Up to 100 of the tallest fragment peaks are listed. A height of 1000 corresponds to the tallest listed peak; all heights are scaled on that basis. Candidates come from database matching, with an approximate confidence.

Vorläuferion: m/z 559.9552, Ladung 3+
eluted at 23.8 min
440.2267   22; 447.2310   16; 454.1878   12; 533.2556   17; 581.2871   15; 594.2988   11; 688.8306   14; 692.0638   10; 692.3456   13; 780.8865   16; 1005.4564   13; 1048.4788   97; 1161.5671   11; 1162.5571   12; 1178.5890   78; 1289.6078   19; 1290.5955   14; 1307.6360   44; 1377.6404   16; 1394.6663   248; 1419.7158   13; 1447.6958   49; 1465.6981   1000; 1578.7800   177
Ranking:
1) VIASELGEERFSQGR	99%
Calculated mass: 1676.8482 Da
Explained intensity: 96%
Bond coverage: 9 of 14
From protein: Malate synthase A (aceB, P08997)
Organism: Escherichia coli
Observed mass: 1676.844 Da
Order taken from the database: G7-E8, E9-R10, S12-R15
Fragment matches: 440.2267 -> y7++ | 447.2310 -> y4 | 533.2556 -> y9++ | 581.2871 -> y10-NH3++ | 594.2988 -> y5 | 688.8306 -> y12-H2O++ | 780.8865 -> y14-H2O++ | 1048.4788 -> y9-NH3 | 1161.5671 -> y10-NH3 | 1178.5890 -> y10 | 1289.6078 -> y11-H2O | 1290.5955 -> y11-NH3 | 1307.6360 -> y11 | 1377.6404 -> y12-NH3 | 1394.6663 -> y12 | 1447.6958 -> y13-H2O | 1465.6981 -> y13 | 1578.7800 -> y14

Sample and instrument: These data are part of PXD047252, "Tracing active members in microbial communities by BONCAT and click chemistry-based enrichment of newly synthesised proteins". Species in the dataset: Saccharomyces cerevisiae and Escherichia coli str. K-12 substr. W3110. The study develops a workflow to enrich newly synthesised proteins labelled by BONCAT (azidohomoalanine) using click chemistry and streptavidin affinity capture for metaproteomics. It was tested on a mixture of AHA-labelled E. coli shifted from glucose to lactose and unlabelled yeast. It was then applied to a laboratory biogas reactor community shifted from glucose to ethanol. Conditions of this sample: extract: newly synthesised protein eluate (amino acid-blocked streptavidin beads). Proteolysis: trypsin. Tandem mass spectra were obtained on Bruker Daltonics timsTOF series.